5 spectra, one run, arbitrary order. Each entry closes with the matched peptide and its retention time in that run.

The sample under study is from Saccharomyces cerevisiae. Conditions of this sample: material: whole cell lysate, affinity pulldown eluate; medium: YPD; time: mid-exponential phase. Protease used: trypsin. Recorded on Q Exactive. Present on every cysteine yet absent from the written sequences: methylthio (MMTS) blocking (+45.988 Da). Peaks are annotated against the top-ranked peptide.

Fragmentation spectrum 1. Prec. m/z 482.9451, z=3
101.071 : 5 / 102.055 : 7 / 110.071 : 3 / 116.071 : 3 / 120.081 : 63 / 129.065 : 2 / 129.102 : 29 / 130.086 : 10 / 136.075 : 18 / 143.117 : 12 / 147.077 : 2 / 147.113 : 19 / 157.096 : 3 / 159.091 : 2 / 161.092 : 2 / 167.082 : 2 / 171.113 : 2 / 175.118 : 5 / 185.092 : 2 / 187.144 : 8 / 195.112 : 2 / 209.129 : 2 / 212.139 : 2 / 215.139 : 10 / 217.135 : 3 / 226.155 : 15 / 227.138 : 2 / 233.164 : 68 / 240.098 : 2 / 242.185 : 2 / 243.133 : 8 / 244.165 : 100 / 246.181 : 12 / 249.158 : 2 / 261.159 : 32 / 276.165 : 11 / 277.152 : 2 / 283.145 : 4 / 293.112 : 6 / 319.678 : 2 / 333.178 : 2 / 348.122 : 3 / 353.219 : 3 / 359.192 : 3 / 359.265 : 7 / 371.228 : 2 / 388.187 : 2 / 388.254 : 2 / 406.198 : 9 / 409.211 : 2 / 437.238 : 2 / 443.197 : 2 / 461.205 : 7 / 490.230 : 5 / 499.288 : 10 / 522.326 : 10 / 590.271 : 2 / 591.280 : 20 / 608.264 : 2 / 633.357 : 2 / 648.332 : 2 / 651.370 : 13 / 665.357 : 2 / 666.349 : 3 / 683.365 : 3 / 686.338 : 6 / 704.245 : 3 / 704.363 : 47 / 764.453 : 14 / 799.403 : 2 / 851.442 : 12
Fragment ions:
147.113  y1
246.181  y2
359.265  y3
522.326  y4
651.370  y5
764.453  y6
242.185  b2
371.228  b3
499.288  b4
683.365  b6
129.102  y1-H2O
130.086  y1-NH3
633.357  y5-H2O
353.219  b3-H2O
665.357  b6-H2O
666.349  b6-NH3
101.071  imm Q
102.055  imm E
136.075  imm Y
Best hit: KLEQPSLEYLVK
How sure: confident, 99%
Other contenders: none close
RT: 106.9 min

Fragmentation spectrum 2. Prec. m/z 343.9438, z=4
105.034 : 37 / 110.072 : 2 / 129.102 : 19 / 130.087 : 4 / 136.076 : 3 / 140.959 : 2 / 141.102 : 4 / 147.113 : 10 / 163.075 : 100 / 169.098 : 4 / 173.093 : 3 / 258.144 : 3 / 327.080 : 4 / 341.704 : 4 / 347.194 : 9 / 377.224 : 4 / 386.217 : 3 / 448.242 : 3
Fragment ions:
147.113  y1
347.194  y3
448.242  y4
386.217  b3
341.704  b6^2+
377.224  b7^2+
129.102  y1-H2O
130.087  y1-NH3
258.144  y2-H2O
Best hit: RQTKPAAATTAEK
How sure: confident, 99%
Other contenders: none close
RT: 20.1 min

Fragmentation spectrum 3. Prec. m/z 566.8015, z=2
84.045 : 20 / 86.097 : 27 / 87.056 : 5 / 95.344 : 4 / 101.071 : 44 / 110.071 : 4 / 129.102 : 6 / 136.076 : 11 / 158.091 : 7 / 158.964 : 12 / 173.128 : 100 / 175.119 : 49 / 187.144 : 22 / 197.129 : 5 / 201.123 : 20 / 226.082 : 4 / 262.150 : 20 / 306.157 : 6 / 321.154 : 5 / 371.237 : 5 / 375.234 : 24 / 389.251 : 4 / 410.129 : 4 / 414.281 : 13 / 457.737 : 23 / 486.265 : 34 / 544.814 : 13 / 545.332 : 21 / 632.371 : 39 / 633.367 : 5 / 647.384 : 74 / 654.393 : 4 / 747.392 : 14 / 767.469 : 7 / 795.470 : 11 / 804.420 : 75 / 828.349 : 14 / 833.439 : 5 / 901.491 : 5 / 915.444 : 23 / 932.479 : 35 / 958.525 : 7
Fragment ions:
175.119  y1
262.150  y2
375.234  y3
632.371  y6
747.392  y7
804.420  y8
932.479  y9
201.123  b2
158.091  y1-NH3
915.444  y9-NH3
457.737  y9-H2O^2+
173.128  a2
84.045  imm Q-NH3
86.097  imm L/I
101.071  imm Q
Best hit: SLQGDSGLISR
How sure: confident, 99%
Other contenders: none close
RT: 67.0 min

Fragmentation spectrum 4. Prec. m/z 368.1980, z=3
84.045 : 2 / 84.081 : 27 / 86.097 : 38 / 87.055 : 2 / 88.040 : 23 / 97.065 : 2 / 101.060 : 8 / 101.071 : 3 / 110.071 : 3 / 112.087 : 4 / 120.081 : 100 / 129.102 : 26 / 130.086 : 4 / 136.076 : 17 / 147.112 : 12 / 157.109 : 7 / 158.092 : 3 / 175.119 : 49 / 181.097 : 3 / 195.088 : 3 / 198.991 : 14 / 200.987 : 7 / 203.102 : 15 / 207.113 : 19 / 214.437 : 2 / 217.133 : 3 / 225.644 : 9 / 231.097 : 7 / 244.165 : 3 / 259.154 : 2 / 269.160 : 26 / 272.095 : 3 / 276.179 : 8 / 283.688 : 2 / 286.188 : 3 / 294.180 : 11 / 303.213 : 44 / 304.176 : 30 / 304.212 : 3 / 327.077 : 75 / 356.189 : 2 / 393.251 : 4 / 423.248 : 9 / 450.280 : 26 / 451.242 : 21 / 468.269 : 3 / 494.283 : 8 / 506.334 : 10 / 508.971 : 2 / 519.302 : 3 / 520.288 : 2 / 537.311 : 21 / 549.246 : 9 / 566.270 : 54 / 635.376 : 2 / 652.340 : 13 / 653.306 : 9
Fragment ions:
175.119  y1
303.213  y2
450.280  y3
225.644  y3^2+
537.311  y4
269.160  y4^2+
652.340  y5
304.176  b2
451.242  b3
566.270  b4
653.306  b5
157.109  y1-H2O
158.092  y1-NH3
286.188  y2-NH3
217.133  y3-NH3^2+
519.302  y4-H2O
520.288  y4-NH3
549.246  b4-NH3
276.179  a2
423.248  a3
84.081  imm K-NH3
88.040  imm D
112.087  imm R-NH3
120.081  imm F
Best hit: RFFDSFKR
How sure: confident, 99%
Other contenders: none close
RT: 71.3 min

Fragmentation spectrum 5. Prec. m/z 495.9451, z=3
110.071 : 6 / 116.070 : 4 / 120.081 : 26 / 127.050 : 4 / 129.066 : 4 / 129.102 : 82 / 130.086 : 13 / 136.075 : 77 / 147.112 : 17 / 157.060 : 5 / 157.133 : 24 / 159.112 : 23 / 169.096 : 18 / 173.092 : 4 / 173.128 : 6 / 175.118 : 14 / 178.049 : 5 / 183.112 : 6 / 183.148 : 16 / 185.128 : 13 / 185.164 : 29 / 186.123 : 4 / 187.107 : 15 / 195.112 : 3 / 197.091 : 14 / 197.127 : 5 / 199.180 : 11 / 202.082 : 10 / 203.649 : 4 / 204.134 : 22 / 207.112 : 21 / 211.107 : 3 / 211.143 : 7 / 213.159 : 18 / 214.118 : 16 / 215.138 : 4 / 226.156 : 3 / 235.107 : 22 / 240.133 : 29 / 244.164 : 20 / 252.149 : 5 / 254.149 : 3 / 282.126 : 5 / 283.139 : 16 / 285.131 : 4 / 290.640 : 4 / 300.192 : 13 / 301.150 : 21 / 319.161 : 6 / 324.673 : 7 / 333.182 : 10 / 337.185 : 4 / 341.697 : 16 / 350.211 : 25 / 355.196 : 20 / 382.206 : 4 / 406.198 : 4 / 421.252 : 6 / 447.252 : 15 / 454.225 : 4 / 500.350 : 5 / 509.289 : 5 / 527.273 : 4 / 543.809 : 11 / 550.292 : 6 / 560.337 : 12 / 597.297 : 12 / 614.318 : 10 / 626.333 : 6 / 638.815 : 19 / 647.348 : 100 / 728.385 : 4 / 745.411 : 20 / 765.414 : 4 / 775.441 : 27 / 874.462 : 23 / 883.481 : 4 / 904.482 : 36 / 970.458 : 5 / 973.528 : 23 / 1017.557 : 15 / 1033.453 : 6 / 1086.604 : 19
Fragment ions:
147.112  y1
204.134  y2
319.161  y3
447.252  y4
560.337  y5
745.411  y7
874.462  y8
973.528  y9
1086.604  y10
543.809  y10^2+
214.118  b2
301.150  b3
129.102  y1-H2O
130.086  y1-NH3
187.107  y2-NH3
728.385  y7-NH3
197.091  b2-NH3
283.139  b3-H2O
382.206  b4-H2O
186.123  a2
300.192  int(SVL)
Best hit: VNSVLVENALKDGK
How sure: confident, 99%
Other contenders: none close
RT: 86.1 min